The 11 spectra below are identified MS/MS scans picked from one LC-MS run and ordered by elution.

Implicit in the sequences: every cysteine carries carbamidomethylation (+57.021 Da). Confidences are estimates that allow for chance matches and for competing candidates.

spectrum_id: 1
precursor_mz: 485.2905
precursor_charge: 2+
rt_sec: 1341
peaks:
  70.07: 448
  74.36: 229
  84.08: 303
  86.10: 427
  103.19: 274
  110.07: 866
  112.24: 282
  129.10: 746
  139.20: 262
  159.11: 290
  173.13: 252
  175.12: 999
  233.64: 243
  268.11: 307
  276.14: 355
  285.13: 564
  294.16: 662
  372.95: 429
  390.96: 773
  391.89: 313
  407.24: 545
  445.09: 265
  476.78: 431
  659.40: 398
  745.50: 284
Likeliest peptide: GVHVFVRR (fairly confident)
Modifications: none | Bond coverage: 3 of 7 | Neutral mass: 968.566 Da
Fragment matches: 175.12 y(1), 407.24 y(6)²⁺, 294.16 b(3), 659.40 y(5)-NH3, 276.14 b(3)-H2O, 129.10 a(2), 476.78 parent-NH3²⁺, 110.07 immonium H

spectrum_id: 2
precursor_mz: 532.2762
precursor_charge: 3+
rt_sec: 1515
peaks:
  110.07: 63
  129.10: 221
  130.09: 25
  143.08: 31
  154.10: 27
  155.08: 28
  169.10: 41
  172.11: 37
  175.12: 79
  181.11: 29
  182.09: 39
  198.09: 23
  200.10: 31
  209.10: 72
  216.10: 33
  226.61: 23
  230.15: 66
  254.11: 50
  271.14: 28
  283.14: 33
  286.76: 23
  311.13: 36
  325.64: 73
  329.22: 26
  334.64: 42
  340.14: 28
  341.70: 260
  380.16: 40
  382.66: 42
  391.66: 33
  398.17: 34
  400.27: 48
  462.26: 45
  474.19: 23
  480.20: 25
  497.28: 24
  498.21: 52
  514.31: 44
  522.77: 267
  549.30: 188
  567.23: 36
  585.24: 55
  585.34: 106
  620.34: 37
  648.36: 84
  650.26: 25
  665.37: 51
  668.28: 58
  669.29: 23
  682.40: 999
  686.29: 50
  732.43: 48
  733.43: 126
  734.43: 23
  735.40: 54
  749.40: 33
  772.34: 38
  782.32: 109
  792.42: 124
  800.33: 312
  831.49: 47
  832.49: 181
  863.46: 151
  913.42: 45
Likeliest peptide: HAMGTSTNIPANPKR (confident)
Modifications: none | Bond coverage: 11 of 14 | Neutral mass: 1593.807 Da
Fragment matches: 175.12 y(1), 400.27 y(3), 514.31 y(4), 585.34 y(5), 682.40 y(6), 341.70 y(6)²⁺, 549.30 y(10)²⁺, 209.10 b(2), 340.14 b(3), 498.21 b(5), 585.24 b(6), 686.29 b(7), 800.33 b(8), 913.42 b(9), 497.28 y(4)-NH3, 665.37 y(6)-NH3, 480.20 b(5)-H2O, 567.23 b(6)-H2O, 668.28 b(7)-H2O, 334.64 b(7)-H2O²⁺, 782.32 b(8)-H2O, 391.66 b(8)-H2O²⁺, 181.11 a(2), 772.34 a(8), 169.10 int(PA), 198.09 int(TN-H2O), 216.10 int(TN), 283.14 int(PAN), 110.07 immonium H

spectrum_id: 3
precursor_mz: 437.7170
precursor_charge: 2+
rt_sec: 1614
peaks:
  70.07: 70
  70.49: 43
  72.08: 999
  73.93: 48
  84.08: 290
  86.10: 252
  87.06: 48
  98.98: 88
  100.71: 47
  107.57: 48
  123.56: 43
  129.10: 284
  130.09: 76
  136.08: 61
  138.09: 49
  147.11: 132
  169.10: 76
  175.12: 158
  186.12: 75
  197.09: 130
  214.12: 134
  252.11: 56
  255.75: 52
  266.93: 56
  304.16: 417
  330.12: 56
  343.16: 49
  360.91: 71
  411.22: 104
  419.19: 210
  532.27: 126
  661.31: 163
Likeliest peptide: VNELDER (confident)
Modifications: none | Bond coverage: 5 of 6 | Neutral mass: 873.419 Da
Fragment matches: 175.12 y(1), 304.16 y(2), 419.19 y(3), 532.27 y(4), 661.31 y(5), 214.12 b(2), 343.16 b(3), 197.09 b(2)-NH3, 186.12 a(2), 72.08 immonium V, 86.10 immonium L/I, 87.06 immonium N

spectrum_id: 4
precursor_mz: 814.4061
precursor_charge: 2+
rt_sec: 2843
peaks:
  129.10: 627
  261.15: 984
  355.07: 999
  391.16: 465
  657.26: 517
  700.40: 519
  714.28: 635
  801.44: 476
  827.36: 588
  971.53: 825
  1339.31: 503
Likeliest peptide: FNEEHGITPQTINK (fairly confident)
Modifications: none | Bond coverage: 6 of 13 | Neutral mass: 1626.798 Da
Fragment matches: 261.15 y(2), 700.40 y(6), 801.44 y(7), 391.16 b(3), 657.26 b(5), 714.28 b(6), 827.36 b(7), 129.10 y(1)-H2O

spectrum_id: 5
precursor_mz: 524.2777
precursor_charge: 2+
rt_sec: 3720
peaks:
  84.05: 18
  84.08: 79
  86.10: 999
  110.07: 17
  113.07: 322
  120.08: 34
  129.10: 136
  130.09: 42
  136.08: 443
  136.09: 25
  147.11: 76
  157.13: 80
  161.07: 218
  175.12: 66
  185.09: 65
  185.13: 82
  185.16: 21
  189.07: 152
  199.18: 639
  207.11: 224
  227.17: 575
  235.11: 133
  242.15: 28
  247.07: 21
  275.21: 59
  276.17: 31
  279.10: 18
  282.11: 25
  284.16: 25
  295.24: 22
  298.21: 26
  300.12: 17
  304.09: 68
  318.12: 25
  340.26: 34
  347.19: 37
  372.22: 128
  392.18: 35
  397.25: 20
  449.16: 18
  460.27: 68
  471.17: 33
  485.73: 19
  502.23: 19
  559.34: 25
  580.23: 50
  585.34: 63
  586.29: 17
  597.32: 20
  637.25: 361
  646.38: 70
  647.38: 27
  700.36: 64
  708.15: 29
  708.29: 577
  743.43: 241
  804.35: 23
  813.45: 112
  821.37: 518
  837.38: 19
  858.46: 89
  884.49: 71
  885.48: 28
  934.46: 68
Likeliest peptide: ILIAGNMCR (confident)
Modifications: only the fixed ones | Bond coverage: 6 of 8 | Neutral mass: 1046.541 Da
Fragment matches: 175.12 y(1), 580.23 y(4), 637.25 y(5), 708.29 y(6), 821.37 y(7), 934.46 y(8), 227.17 b(2), 340.26 b(3), 318.12 y(2)-NH3, 449.16 y(3)-NH3, 282.11 y(4)-NH3²⁺, 804.35 y(7)-NH3, 199.18 a(2), 157.13 int(IA-CO), 185.13 int(IA), 242.15 int(IAG), 298.21 int(LIA), 86.10 immonium L/I
Likely interfering peptide: GMDPSVLAEK, charge 2, m/z 523.76; its peaks: 147.11 y(1), 189.07 b(2), 304.09 b(3), 347.19 y(3), 460.27 y(4), 559.34 y(5), 743.43 y(7), 858.46 y(8)

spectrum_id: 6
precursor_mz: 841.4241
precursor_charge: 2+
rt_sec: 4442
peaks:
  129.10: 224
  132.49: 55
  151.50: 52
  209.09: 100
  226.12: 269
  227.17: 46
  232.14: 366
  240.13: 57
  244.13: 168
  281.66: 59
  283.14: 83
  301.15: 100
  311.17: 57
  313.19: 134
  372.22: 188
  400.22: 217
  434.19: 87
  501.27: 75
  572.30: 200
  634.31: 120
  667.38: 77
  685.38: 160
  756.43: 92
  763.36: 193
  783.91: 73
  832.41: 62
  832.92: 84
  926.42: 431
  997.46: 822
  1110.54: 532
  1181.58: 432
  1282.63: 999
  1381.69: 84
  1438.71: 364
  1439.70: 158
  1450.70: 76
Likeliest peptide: DKGVTAIAYETVSDGR (confident)
Modifications: none | Bond coverage: 12 of 15 | Neutral mass: 1680.834 Da
Fragment matches: 232.14 y(2), 434.19 y(4), 634.31 y(6), 763.36 y(7), 926.42 y(8), 997.46 y(9), 1110.54 y(10), 1181.58 y(11), 1282.63 y(12), 1381.69 y(13), 1438.71 y(14), 783.91 y(15)²⁺, 244.13 b(2), 301.15 b(3), 400.22 b(4), 501.27 b(5), 572.30 b(6), 685.38 b(7), 756.43 b(8), 1450.70 b(14), 226.12 b(2)-H2O, 283.14 b(3)-H2O, 667.38 b(7)-H2O, 372.22 a(4), 832.41 parent-H2O²⁺

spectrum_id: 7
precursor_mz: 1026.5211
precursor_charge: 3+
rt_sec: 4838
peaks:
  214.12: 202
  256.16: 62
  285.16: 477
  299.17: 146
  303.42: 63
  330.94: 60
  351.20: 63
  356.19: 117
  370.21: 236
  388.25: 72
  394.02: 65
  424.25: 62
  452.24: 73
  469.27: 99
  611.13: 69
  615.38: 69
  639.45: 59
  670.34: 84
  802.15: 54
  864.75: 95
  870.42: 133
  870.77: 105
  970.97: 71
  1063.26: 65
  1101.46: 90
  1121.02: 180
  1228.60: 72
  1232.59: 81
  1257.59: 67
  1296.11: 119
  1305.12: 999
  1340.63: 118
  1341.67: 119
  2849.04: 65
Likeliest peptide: VNALAPGTIATESNDDLQEEEHKQVQLK (fairly confident)
Modifications: none | Bond coverage: 8 of 27 | Neutral mass: 3076.541 Da
Fragment matches: 388.25 y(3), 615.38 y(5), 1121.02 y(19)²⁺, 1305.12 y(23)²⁺, 1340.63 y(24)²⁺, 214.12 b(2), 285.16 b(3), 469.27 b(5), 1296.11 b(24)²⁺, 452.24 b(5)-NH3, 256.16 int(ALA), 299.17 int(NAL), 356.19 int(QVQ), 370.21 int(NALA)

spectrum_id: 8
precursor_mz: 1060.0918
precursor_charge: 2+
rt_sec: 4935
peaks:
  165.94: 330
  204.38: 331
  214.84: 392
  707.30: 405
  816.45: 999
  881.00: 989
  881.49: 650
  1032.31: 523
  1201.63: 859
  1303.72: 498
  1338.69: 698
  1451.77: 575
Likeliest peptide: STGLPLVLHGGTGIPTDDIKK (fairly confident)
Modifications: none | Bond coverage: 5 of 20 | Neutral mass: 2118.169 Da
Fragment matches: 816.45 y(7), 1201.63 y(12), 1338.69 y(13), 1451.77 y(14), 881.00 y(17)²⁺, 1303.72 b(14)

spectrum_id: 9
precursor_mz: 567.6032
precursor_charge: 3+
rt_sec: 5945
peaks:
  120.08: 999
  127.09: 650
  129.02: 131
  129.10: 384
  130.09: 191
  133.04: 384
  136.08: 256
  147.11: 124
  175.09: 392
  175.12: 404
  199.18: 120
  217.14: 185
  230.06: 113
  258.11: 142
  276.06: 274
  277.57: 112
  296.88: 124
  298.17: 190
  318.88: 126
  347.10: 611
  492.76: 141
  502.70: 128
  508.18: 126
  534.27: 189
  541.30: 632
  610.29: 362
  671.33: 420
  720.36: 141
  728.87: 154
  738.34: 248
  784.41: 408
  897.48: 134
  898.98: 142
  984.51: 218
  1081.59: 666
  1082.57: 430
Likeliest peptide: AMCDAAPSIIHLMDR (fairly confident)
Modifications: only the fixed ones | Bond coverage: 6 of 14 | Neutral mass: 1699.788 Da
Fragment matches: 175.12 y(1), 534.27 y(4), 671.33 y(5), 784.41 y(6), 492.76 y(8)²⁺, 1081.59 y(9), 541.30 y(9)²⁺, 175.09 a(2), 258.11 int(DAA), 298.17 int(PSI), 347.10 int(CDA), 133.04 immonium C(cam)

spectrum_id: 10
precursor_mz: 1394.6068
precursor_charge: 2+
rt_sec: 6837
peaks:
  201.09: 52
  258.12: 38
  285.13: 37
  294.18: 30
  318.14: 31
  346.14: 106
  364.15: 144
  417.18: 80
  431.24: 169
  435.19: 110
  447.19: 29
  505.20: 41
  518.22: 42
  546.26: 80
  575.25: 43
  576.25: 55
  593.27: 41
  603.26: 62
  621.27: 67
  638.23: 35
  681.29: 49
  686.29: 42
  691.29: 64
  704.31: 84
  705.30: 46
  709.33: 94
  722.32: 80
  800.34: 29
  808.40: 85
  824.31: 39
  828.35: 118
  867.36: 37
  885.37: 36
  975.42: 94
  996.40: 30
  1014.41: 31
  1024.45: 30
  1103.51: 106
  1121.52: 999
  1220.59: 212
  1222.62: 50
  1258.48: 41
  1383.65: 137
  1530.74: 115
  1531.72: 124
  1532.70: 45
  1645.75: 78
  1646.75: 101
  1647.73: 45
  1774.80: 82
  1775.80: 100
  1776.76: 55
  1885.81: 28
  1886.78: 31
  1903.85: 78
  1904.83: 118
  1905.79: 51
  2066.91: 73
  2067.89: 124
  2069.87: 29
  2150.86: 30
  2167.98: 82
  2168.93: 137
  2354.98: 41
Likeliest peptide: EAYAWTYEEDFYVPSEVYDHFK (confident)
Modifications: none | Bond coverage: 17 of 21 | Neutral mass: 2787.199 Da
Fragment matches: 294.18 y(2), 431.24 y(3), 546.26 y(4), 709.33 y(5), 808.40 y(6), 1121.52 y(9), 1220.59 y(10), 1383.65 y(11), 1530.74 y(12), 1645.75 y(13), 1774.80 y(14), 1903.85 y(15), 2066.91 y(16), 201.09 b(2), 364.15 b(3), 435.19 b(4), 621.27 b(5), 722.32 b(6), 885.37 b(7), 1014.41 b(8), 1258.48 b(10), 1103.51 y(9)-H2O, 1885.81 y(15)-H2O, 1886.78 y(15)-NH3, 346.14 b(3)-H2O, 417.18 b(4)-H2O, 603.26 b(5)-H2O, 704.31 b(6)-H2O, 867.36 b(7)-H2O, 996.40 b(8)-H2O, 593.27 a(5), 258.12 int(AW), 285.13 int(HF), 691.29 int(PSEVYD), 1646.75 y(13) iso1, 1775.80 y(14) iso1

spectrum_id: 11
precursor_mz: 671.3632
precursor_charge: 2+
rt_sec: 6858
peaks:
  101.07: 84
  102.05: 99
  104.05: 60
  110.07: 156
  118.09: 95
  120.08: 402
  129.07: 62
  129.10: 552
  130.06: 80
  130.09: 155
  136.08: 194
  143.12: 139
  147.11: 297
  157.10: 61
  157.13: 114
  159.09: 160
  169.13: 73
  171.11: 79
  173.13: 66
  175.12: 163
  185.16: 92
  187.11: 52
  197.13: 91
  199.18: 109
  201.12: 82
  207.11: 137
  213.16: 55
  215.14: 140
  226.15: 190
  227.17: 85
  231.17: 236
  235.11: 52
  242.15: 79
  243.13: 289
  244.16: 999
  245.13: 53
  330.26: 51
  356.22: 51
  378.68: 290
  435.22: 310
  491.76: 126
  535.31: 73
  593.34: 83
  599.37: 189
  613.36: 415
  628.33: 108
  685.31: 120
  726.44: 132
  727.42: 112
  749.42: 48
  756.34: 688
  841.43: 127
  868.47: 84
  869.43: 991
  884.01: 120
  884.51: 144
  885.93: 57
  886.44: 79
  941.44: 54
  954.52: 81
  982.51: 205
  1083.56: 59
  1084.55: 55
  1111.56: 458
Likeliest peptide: RGDGAPMAIIELV (confident)
Modifications: none | Bond coverage: 6 of 12 | Neutral mass: 1340.712 Da
Fragment matches: 118.09 y(1), 231.17 y(2), 685.31 b(7), 756.34 b(8), 378.68 b(8)²⁺, 869.43 b(9), 435.22 b(9)²⁺, 982.51 b(10), 491.76 b(10)²⁺, 1111.56 b(11), 213.16 y(2)-H2O, 841.43 a(9), 954.52 a(10), 1083.56 a(11), 356.22 int(IIE), 102.05 immonium E, 104.05 immonium M

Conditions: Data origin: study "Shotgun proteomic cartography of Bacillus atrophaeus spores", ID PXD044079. Source organism: Bacillus atrophaeus ATCC 9372. Sample details: strain: ATCC 9372; material: spores; extract: SDS-PAGE single band, trypsin digest. Digestion was done with trypsin. The peptides were measured on Q Exactive HF.